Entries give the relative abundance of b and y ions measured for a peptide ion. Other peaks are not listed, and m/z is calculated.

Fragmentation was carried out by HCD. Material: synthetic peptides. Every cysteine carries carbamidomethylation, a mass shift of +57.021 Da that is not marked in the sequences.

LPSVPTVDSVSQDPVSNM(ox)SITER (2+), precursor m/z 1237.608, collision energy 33
1149.557 / 100 y10
298.176 / 73 b3
175.119 / 52 y1
397.245 / 34 b4
953.436 / 30 y8
211.144 / 29 b2
405.209 / 22 y3

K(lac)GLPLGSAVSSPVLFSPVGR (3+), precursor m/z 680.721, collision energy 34
971.567 / 100 y9
662.362 / 79 y6
775.446 / 69 y7
1145.631 / 55 y11
515.294 / 50 y5
796.456 / 43 b8
371.229 / 35 b3
428.262 / 33 y4
874.515 / 28 y8
175.119 / 22 y1
258.145 / 20 b2
1058.599 / 19 y10
725.419 / 16 b7
468.282 / 10 b4
448.266 / 10 b9^2
638.387 / 10 b6
486.287 / 9 y9^2
581.366 / 9 b5
398.732 / 9 b8^2
535.298 / 7 b11^2
363.213 / 6 b7^2
1265.710 / 6 b13
895.525 / 6 b9
1069.589 / 5 b11
1244.700 / 4 y12
214.634 / 4 y4^2
232.140 / 4 y2

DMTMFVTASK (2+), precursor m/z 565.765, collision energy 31
652.366 / 100 y6
884.455 / 79 y8
783.407 / 60 y7
247.075 / 59 b2
406.230 / 55 y4
348.122 / 38 b3
505.298 / 35 y5
234.145 / 30 y2
305.182 / 30 y3
147.113 / 15 y1
392.207 / 3 y7^2
479.163 / 1 b4
626.231 / 1 b5
326.687 / 1 y6^2
725.300 / 1 b6
826.347 / 1 b7
984.417 / 1 b9
897.384 / 1 b8

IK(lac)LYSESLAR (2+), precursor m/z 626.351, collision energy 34
938.494 / 100 y8
825.410 / 60 y7
314.207 / 40 b2
662.347 / 24 y6
1138.610 / 15 y9
175.119 / 12 y1
446.272 / 9 y4
427.292 / 9 b3
575.315 / 4 y5
246.156 / 2 y2
569.809 / 2 y9^2
359.240 / 1 y3
590.355 / 1 b4

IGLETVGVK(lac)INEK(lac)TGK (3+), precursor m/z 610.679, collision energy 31
748.384 / 100 y6
147.113 / 58 y1
861.468 / 58 y7
171.113 / 43 b2
505.298 / 25 y4
305.182 / 24 y3
1061.584 / 19 y8
204.134 / 17 y2
634.341 / 14 y5
531.295 / 11 y8^2
670.377 / 11 b7
613.356 / 9 b6
1217.674 / 7 y10
709.398 / 7 y12^2
284.197 / 6 b3
969.562 / 4 b9
514.287 / 3 b5
842.462 / 3 b15^2
609.340 / 2 y10^2
658.875 / 1 y11^2
773.920 / 1 y13^2
1160.652 / 1 y9

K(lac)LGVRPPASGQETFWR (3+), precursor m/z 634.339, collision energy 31
794.405 / 100 y14^2
850.947 / 37 y15^2
175.119 / 24 y1
716.360 / 11 y12^2
738.357 / 10 y5
765.894 / 10 y13^2
609.314 / 9 y4
314.207 / 7 b2
638.309 / 6 y11^2
626.398 / 6 b5
362.229 / 5 b6^2
1010.469 / 4 y8
489.790 / 4 b9^2
508.267 / 4 y3
866.416 / 4 y6
446.274 / 3 b8^2
1035.595 / 3 b10
891.541 / 3 b8
589.783 / 2 y10^2
923.437 / 2 y7
361.198 / 2 y2
518.301 / 2 b10^2
1163.653 / 2 b11
1275.612 / 2 y11
770.910 / 2 b14^2
313.703 / 2 b5^2
978.573 / 1 b9
697.375 / 1 b13^2
646.852 / 1 b12^2
1081.506 / 1 y9
369.682 / 1 y5^2
1431.713 / 1 y12
254.637 / 1 y3^2
863.949 / 1 b15^2
541.257 / 1 y9^2

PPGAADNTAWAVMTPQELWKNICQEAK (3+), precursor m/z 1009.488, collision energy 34
252.134 / 100 b3
323.171 / 42 b4
147.113 / 14 y1
218.150 / 10 y2
195.113 / 9 b2
1352.646 / 6 y23^2
1282.589 / 6 b13
394.208 / 5 b5
1388.165 / 4 y24^2

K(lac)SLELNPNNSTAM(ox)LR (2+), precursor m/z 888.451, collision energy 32
1019.494 / 100 y9
401.239 / 42 b3
1133.537 / 31 y10
530.282 / 30 b4
288.155 / 23 b2
1246.621 / 18 y11
757.409 / 15 b6
175.119 / 13 y1
694.355 / 10 y6
510.251 / 9 y9^2
808.398 / 8 y7
922.441 / 7 y8
643.366 / 7 b5
1375.663 / 7 y12
1488.748 / 6 y13
288.203 / 6 y2
506.276 / 5 y4
607.323 / 4 y5
435.238 / 3 y3
1082.548 / 3 b9
968.505 / 2 b8
854.462 / 1 b7
688.335 / 1 y12^2

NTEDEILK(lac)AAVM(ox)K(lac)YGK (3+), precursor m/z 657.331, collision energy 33
955.492 / 100 y8
147.113 / 92 y1
714.349 / 71 y5
567.314 / 63 y4
204.134 / 58 y2
884.455 / 57 y7
578.308 / 50 y9^2
702.294 / 47 b6
367.198 / 46 y3
216.098 / 43 b2
813.417 / 39 y6
813.426 / 39 y13^2
815.378 / 31 b7
589.210 / 31 b5
407.212 / 30 y6^2
1155.608 / 28 y9

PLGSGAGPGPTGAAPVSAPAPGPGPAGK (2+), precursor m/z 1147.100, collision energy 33
680.373 / 100 y8
848.462 / 33 y10
1202.653 / 30 y14
526.298 / 27 y6
919.500 / 27 y11
1006.532 / 15 y12
211.144 / 10 b2
877.465 / 10 y21^2
1091.548 / 10 b14
1401.749 / 9 y17
583.320 / 9 y7
483.256 / 8 b6

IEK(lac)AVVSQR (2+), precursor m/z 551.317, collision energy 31
659.383 / 100 y6
859.500 / 76 y7
588.346 / 57 y5
489.278 / 54 y4
390.210 / 38 y3
243.134 / 32 b2
443.250 / 30 b3
430.253 / 18 y7^2
988.542 / 18 y8
175.119 / 10 y1
514.287 / 8 b4
303.178 / 7 y2
494.775 / 4 y8^2
613.356 / 4 b5
712.424 / 1 b6
799.456 / 1 b7
294.677 / 1 y5^2
927.515 / 1 b8

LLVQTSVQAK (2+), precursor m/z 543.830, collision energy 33
227.175 / 100 b2
633.357 / 87 y6
860.484 / 85 y8
761.415 / 61 y7
147.113 / 26 y1
532.309 / 24 y5
346.208 / 21 y3
218.150 / 21 y2
445.277 / 9 y4
973.568 / 9 y9
326.244 / 7 b3
381.211 / 6 y7^2
430.745 / 4 y8^2
487.287 / 3 y9^2

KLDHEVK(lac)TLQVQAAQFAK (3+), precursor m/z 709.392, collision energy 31
682.383 / 100 b11^2
512.277 / 92 b8^2
862.478 / 88 y8
147.113 / 75 y1
763.410 / 67 y7
552.314 / 61 y10^2
632.848 / 53 b10^2
461.753 / 43 b7^2
635.351 / 39 y6
365.218 / 25 y3
922.499 / 22 b7
493.277 / 22 y4
1023.547 / 21 b8
990.531 / 20 b17^2
990.537 / 20 y9
722.383 / 18 b6
218.150 / 18 y2
183.113 / 18 y3^2
382.208 / 15 y7^2
568.819 / 13 b9^2
1264.690 / 13 b10
564.314 / 12 y5
1103.621 / 10 y10
1136.631 / 9 b9
781.930 / 7 b13^2
1204.668 / 5 y11
955.013 / 5 b16^2
495.772 / 4 y9^2
881.478 / 3 b15^2
1363.758 / 3 b11

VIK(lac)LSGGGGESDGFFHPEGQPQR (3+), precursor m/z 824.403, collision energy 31
811.406 / 100 y7
973.425 / 73 y19^2
413.276 / 69 b3
1029.967 / 54 y20^2
213.160 / 26 b2
948.465 / 22 y8
585.310 / 21 y5
929.909 / 20 y18^2
400.230 / 20 y3
175.119 / 19 y1
650.315 / 16 y11^2
872.887 / 14 y16^2
901.398 / 12 y17^2
1130.025 / 11 y21^2
613.392 / 8 b5
548.270 / 7 y9^2
526.360 / 7 b4
714.353 / 5 y6
751.345 / 4 y13^2
815.866 / 4 y14^2
1095.533 / 2 y9
844.377 / 2 y15^2
1414.650 / 2 y12
1242.601 / 2 y10
1057.552 / 1 b11
528.289 / 1 y4